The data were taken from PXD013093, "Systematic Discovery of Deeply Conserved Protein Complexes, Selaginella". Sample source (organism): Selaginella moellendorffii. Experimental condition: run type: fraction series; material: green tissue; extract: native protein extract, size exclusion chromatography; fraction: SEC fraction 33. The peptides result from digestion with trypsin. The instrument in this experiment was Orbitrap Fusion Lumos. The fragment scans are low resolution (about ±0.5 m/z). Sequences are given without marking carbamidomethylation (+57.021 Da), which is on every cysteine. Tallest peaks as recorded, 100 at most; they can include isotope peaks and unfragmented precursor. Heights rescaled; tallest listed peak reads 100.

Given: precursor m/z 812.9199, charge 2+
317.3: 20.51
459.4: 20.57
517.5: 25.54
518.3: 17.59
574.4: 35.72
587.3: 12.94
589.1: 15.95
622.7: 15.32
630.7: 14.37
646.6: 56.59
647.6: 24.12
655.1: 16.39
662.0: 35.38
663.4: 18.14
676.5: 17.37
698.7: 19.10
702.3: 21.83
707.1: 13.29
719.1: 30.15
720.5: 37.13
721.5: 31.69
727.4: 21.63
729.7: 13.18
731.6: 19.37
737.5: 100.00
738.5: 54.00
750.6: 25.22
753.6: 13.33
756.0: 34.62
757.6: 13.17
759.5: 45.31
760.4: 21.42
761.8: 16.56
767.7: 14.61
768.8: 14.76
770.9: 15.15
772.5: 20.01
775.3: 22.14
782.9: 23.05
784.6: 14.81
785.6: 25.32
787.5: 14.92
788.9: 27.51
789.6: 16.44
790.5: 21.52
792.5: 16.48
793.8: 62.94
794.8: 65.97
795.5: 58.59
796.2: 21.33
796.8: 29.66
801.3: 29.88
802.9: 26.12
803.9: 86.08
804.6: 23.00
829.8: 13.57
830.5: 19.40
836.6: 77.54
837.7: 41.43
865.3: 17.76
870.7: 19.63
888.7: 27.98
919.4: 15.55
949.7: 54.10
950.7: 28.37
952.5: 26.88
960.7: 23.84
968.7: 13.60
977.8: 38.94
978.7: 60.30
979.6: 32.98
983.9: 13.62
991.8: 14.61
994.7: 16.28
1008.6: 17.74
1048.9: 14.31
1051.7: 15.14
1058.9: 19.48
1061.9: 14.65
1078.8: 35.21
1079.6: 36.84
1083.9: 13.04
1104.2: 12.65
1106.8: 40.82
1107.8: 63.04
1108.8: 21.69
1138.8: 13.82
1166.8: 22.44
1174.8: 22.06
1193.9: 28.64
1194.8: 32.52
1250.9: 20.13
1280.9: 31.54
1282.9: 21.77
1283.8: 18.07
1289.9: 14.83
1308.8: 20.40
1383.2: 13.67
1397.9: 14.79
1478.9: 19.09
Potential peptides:
#1 IASAGFEIVYDINGR (99%)
Monoisotopic mass: 1623.8257 Da; Explained intensity: 26%; Bonds covered: 7 of 14; Neutral mass: 1623.825 Da
Ion assignments: y4 = 459.4 | y5 = 574.4 | y6 = 737.5 | y7 = 836.6 | y8 = 949.7 | y9 = 1078.8 | y11 = 1282.9 | b7 = 676.5 | b8 = 789.6 | b9 = 888.7 | b10 = 1051.7 | b11 = 1166.8 | b9-H2O = 870.7 | parent-H2O++ = 803.9 | y6 13C = 738.5 | y7 13C = 837.7 | y8 13C = 950.7 | y11 13C = 1283.8